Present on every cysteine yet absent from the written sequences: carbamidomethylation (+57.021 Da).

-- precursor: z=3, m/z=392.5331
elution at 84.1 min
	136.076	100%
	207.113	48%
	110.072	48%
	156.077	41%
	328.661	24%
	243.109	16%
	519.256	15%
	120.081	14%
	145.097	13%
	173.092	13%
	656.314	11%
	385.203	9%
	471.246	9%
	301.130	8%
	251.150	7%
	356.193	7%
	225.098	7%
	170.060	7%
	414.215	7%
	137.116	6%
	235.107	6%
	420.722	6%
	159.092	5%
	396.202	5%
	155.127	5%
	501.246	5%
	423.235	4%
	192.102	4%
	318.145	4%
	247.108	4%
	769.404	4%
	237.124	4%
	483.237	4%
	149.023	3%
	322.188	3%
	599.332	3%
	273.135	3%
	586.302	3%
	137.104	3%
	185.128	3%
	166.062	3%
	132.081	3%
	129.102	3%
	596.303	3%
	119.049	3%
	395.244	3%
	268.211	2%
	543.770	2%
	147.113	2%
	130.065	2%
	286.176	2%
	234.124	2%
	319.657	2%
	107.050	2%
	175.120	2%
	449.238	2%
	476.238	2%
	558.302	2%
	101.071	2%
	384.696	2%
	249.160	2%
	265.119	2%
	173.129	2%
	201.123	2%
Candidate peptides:
1. AYTALHYLSH | 99%
Chemical formula: C55H78N14O15; Monoisotopic mass: 1174.5771 Da; Bond coverage: 8 of 9; From protein: Quinone oxidoreductase-like protein 1 (CRYZL1, O95825); Position in protein: 132-141; Taxon: Homo sapiens; Precursor neutral mass: 1174.577 Da; Order not fixed by the main ion series: A1-Y2
Peak identities: {"136.076": "imm Y", "207.113": "a2", "110.072": "imm H", "156.077": "y1", "328.661": "y5(2+)", "243.109": "y2", "519.256": "y4", "145.097": "internal TA-CO", "173.092": "internal TA", "656.314": "y5", "385.203": "y6(2+)", "471.246": "y8(2+)", "301.130": "internal HY", "251.150": "internal LH", "356.193": "y3", "225.098": "y2-H2O", "414.215": "internal LHY", "235.107": "b2", "420.722": "y7(2+)", "501.246": "y4-H2O", "423.235": "internal TALH", "318.145": "b3-H2O", "247.108": "internal YT-H2O", "769.404": "y6", "237.124": "internal YT-CO", "322.188": "internal ALH", "273.135": "internal HY-CO", "185.128": "internal AL", "543.770": "y9-H2O(2+)", "286.176": "internal TAL", "319.657": "y5-H2O(2+)", "449.238": "internal YTAL", "265.119": "internal YT", "173.129": "internal LS-CO", "201.123": "internal LS"}

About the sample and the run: The sample analysed here came from Homo sapiens. Conditions of this sample: material: formalin-fixed paraffin-embedded tumor tissue; clinical group: diffuse large B-cell lymphoma; mixed: patient tumor and super-SILAC cell line standard; extract: tryptic peptides, strong anion exchange fractionation. Note that fragmentation was by HCD.